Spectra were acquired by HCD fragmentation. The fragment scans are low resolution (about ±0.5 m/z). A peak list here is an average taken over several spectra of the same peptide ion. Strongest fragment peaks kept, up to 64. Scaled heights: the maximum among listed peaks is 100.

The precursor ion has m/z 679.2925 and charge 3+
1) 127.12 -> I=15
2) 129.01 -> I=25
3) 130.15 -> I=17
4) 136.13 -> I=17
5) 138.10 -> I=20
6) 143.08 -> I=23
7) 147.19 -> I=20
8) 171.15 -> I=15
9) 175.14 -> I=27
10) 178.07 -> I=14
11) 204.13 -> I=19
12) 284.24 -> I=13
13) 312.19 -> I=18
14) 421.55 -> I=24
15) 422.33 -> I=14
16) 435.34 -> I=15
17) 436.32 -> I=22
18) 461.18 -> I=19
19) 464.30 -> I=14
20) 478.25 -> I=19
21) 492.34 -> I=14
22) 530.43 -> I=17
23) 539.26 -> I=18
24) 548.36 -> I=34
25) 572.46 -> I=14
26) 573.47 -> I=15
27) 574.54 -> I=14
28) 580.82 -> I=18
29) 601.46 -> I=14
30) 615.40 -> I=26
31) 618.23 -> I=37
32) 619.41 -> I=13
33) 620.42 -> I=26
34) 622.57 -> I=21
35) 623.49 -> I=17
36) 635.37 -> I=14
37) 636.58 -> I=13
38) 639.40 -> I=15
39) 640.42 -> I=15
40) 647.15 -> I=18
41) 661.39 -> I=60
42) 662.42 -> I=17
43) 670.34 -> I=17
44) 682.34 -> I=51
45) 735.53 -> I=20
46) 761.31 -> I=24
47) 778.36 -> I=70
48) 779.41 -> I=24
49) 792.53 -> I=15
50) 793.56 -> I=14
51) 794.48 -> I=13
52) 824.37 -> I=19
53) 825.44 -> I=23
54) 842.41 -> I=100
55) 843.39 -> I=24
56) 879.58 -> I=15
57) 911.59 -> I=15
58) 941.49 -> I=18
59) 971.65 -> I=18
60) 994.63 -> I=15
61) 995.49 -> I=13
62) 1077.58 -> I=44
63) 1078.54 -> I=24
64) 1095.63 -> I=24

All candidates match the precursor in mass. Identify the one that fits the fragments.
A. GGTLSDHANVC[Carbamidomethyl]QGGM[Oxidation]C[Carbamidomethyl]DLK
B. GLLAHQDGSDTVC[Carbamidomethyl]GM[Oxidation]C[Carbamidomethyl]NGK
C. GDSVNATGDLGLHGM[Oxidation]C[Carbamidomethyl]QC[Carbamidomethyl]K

GLLAHQDGSDTVC[Carbamidomethyl]GM[Oxidation]C[Carbamidomethyl]NGK, labeled B.

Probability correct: 99%
Ions assigned: 147.19 y1, 204.13 y2, 478.25 y4, 682.34 y6, 842.41 y7, 941.49 y8, 171.15 b2, 284.24 b3, 492.34 b5, 620.42 b6, 735.53 b7, 792.53 b8, 879.58 b9, 994.63 b10, 1095.63 b11, 548.36 b11++, 824.37 y7-H2O, 1077.58 b11-H2O, 843.39 y7 iso1, 1078.54 b11-H2O iso1